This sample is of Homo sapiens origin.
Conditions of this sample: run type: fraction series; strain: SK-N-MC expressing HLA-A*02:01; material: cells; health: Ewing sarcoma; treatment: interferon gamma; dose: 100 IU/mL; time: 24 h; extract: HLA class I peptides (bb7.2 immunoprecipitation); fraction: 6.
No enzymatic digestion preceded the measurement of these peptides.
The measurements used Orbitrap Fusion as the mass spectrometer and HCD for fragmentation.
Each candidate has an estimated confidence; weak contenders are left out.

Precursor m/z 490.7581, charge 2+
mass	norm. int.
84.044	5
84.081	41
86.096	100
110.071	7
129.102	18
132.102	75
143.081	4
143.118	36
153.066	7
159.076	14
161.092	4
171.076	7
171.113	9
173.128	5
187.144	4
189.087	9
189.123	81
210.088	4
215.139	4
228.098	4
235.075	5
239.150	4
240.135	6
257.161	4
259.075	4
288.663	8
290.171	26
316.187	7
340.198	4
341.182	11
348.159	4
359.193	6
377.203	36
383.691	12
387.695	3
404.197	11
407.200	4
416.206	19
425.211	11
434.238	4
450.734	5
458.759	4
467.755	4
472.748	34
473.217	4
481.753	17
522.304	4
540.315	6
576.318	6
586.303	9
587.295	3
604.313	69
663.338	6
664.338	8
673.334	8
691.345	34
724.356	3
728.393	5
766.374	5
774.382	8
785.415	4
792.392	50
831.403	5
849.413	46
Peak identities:
mz,ion
84.044,imm Q-NH3
84.081,imm K-NH3
86.096,imm L/I
132.102,y1
159.076,int TG
161.092,int ST-CO
171.076,int ST-H2O
171.113,y2-H2O
189.087,int ST
189.123,y2
235.075,int M[Oxidation]S
239.150,b2-H2O
240.135,b2-NH3
257.161,b2
290.171,y3
340.198,b3-CH4SO
348.159,int M[Oxidation]SI
359.193,y4-H2O
377.203,y4
387.695,b7-H2O^2+
404.197,b3
416.206,b8-H2O^2+
425.211,b8^2+
458.759,precursor-CH4SO^2+
473.217,b4-H2O
481.753,precursor-H2O^2+
540.315,b5-CH4SO
576.318,a5
586.303,b5-H2O
604.313,b5
673.334,b6-H2O
691.345,b6
724.356,y7
728.393,b7-CH4SO
774.382,b7-H2O
785.415,b8-CH4SO
792.392,b7
831.403,b8-H2O
849.413,b8
Proposed peptide: KQM[Oxidation]SISTGL
Certainty: 99%
Not ruled out: nothing close
Chemical formula: C40H73N11O15S
Calculated monoisotopic mass: 979.5008 Da
Precursor error: +0.8 ppm
Explained intensity: 78%
Bonds covered: 6 of 8
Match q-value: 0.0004
From protein: Condensin complex subunit 3 (NCAPG, Q9BPX3)
Location: 569-577
Measured neutral mass: 979.502 Da